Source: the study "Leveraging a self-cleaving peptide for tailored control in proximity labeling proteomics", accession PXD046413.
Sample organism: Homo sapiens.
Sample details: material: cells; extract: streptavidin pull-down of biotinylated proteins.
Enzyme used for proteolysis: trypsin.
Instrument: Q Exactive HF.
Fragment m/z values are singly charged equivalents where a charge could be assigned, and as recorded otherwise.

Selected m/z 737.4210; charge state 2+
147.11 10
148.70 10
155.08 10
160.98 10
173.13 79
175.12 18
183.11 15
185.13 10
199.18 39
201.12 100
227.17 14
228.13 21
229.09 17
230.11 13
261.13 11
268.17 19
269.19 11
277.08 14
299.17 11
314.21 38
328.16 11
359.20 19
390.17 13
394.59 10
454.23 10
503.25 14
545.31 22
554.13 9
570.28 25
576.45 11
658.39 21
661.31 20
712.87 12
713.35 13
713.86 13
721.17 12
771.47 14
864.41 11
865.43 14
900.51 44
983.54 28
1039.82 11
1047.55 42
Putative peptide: TVLIM(+15.99)ELINNVAK
P(correct): 99%
Calculated monoisotopic mass: 1472.8273 Da; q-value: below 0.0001; Order taken from the database: T1-V2, N9-A12
Marked peaks:
y1+	147.11
a2+	173.13
b2-H2O+	183.11
internal-LI-CO	199.18
b2+	201.12
internal-LI	227.17
internal-IN	228.13
internal-NN	229.09
internal-M(+15.99)E	277.08
b3+	314.21
internal-NNV	328.16
internal-IM(+15.99)E	390.17
internal-LIM(+15.99)E	503.25
y5+	545.31
y6+	658.39
y7+	771.47
y8+	900.51
y9+	1047.55